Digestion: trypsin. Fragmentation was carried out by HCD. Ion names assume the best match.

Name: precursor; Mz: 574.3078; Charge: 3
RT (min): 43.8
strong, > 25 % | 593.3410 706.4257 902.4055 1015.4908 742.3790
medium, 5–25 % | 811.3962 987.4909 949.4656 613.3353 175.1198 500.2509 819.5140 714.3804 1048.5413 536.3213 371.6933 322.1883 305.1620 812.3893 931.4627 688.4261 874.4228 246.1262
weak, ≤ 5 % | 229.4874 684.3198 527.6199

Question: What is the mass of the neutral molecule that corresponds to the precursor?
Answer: It is 1719.902 Da, since (m/z − 1.00728) × 3 gives that value.

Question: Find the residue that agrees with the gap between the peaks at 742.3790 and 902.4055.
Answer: Between the peaks lies a gap of 160.0265, matching cysteine (C) with carbamidomethylation, for which the residue mass is 160.0306.

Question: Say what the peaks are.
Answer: y1 = 175.12 | y2-17 = 305.16 | y2 = 322.19 | b6^2 = 371.69 | b4 = 500.25 | y4 = 536.32 | y5 = 593.34 | b5 = 613.34 | y6-18 = 688.43 | y6 = 706.43 | a6 = 714.38 | b6 = 742.38 | y7 = 819.51 | b7 = 902.41 | a8 = 987.49 | b8 = 1015.49

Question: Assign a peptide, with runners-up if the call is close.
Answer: VREDLEC(cam)LIGTLFR
Posterior probability: 99%
Other candidates: none found

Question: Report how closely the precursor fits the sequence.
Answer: The m/z calculates to 574.3065, so the error is +2.2 ppm.

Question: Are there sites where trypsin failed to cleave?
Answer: After R2; 1 in total.

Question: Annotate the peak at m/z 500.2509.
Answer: The peak at m/z 500.2509 is b4: the first 4 residues (VRED), charge 1+.

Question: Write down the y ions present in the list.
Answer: y1, y2, y4, y5, y6 and y7.